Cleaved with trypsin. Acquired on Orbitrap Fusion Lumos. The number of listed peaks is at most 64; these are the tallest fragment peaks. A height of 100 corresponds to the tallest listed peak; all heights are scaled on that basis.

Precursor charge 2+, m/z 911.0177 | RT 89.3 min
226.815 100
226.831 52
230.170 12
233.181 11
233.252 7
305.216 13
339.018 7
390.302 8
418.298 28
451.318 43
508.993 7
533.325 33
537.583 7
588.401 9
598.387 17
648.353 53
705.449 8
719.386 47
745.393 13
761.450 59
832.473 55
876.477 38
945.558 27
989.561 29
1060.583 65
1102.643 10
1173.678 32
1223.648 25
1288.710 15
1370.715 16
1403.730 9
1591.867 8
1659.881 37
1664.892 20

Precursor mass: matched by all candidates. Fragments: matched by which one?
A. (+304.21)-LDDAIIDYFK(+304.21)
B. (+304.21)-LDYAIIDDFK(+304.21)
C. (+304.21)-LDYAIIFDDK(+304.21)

Final answer: A, (+304.21)-LDDAIIDYFK(+304.21). Matched ions (b and y): 18 for A, 8 for B and 6 for C.

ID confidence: confident
Matched peaks: tag ion = 305.22 | a1 = 390.30 | b1 = 418.30 | y1 = 451.32 | b2 = 533.33 | y2 = 598.39 | b3 = 648.35 | b4 = 719.39 | y3 = 761.45 | b5 = 832.47 | y4 = 876.48 | b6 = 945.56 | y5 = 989.56 | b7 = 1060.58 | y6 = 1102.64 | y7 = 1173.68 | b8 = 1223.65 | y8 = 1288.71 | b9 = 1370.72 | y9 = 1403.73